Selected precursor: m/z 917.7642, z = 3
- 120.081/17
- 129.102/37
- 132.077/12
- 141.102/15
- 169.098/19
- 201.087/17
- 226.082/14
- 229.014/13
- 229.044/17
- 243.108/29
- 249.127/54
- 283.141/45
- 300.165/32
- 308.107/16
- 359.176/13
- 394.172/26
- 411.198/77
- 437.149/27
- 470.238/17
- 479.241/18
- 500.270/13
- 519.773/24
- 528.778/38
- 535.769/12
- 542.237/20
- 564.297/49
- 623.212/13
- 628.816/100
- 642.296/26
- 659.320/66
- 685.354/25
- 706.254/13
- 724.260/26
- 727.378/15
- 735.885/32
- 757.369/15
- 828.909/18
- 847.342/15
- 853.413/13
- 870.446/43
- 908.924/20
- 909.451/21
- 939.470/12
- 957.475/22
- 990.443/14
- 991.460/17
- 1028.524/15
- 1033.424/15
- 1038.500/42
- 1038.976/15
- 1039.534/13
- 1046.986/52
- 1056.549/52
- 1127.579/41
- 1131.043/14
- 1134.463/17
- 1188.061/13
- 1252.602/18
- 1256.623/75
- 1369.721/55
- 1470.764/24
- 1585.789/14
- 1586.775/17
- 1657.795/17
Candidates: {"KAYHEQLSVAEITN(deam)AC(cam)FEPANQMV": "98%"}
Elemental formula: C119H183N31O40S2 | Theoretical neutral mass: 2750.2680 Da | Precursor mass error: +1.0 ppm | Share of listed intensity explained: 74%
Fragment annotation: 120.08 (imm(F)), 141.10 (int. PA-CO), 169.10 (int. PA), 201.09 (int. AE), 243.11 (int. NQ), 249.13 (y(2)), 283.14 (int. PAN), 308.11 (int. C(cam)F), 359.18 (y(3)-H2O), 411.20 (int. PANQ), 437.15 (int. C(cam)FE), 470.24 (b(8)-H2O 2+), 479.24 (b(8) 2+), 500.27 (b(4)), 519.77 (b(9)-H2O 2+), 528.78 (b(9) 2+), 542.24 (int. PANQM), 564.30 (b(10) 2+), 628.82 (b(11) 2+), 642.30 (y(6)-NH3), 659.32 (y(6)), 685.35 (b(12) 2+), 727.38 (b(13)-NH3 2+), 735.89 (b(13) 2+), 757.37 (b(6)), 828.91 (b(15) 2+), 853.41 (b(7)-NH3), 870.45 (b(7)), 908.92 (b(16) 2+), 939.47 (b(8)-H2O), 957.48 (b(8)), 1039.53 (b(9)-NH3), 1046.99 (b(18) 2+), 1056.55 (b(9)), 1127.58 (b(10)), 1131.04 (b(20) 2+), 1188.06 (b(21) 2+), 1256.62 (b(11)), 1369.72 (b(12)), 1470.76 (b(13)), 1585.79 (b(14))

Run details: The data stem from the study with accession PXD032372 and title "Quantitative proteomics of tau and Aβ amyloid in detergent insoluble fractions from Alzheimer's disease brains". The analysed material came from Homo sapiens. Conditions of this sample: material: frontal cortex; clinical group: Alzheimer's disease. The digesting enzyme was Lys-N. Note that the data were acquired on Orbitrap Eclipse with HCD fragmentation.